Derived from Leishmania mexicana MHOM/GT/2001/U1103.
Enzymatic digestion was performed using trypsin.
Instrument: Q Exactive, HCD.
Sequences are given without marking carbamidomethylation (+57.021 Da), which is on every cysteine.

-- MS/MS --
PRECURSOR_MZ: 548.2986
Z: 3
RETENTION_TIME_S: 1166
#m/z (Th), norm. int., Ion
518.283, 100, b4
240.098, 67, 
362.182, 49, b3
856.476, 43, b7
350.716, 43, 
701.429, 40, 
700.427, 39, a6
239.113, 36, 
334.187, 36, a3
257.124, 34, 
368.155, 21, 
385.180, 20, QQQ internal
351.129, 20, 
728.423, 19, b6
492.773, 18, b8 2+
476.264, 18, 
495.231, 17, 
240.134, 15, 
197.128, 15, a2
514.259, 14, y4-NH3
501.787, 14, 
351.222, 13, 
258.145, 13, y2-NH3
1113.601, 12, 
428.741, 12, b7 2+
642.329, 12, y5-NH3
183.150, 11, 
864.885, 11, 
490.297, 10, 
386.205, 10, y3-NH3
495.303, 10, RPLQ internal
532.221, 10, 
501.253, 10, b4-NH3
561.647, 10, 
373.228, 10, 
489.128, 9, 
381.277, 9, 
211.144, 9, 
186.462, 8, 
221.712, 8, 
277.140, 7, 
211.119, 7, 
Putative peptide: [-17.0265]-QLHRPLQQQQQQK, 90%
Modifications: cyclisation to pyroglutamate on the N-terminus | Share of listed intensity explained: 47% | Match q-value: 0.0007 | Taxon: Leishmania mexicana | Observed mass: 1641.874 Da